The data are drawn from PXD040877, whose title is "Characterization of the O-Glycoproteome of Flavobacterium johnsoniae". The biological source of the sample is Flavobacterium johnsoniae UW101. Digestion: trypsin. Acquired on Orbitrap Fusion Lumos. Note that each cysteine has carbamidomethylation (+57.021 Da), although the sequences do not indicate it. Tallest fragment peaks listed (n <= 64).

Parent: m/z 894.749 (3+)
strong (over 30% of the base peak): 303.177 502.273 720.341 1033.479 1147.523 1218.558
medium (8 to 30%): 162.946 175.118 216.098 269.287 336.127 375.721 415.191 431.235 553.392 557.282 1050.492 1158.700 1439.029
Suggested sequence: FKQDAANFQSQAQANGQQW(diox)AQQR [tentative, 40%]
Observed mass: 2681.225 Da
Interpreted peaks: {"175.12": "y1", "303.18": "y2", "431.24": "y3", "502.27": "y4", "720.34": "y5", "1033.48": "y8", "1147.52": "y9", "1218.56": "y10", "1050.49": "b9", "216.10": "QS internal", "415.19": "QSQA internal"}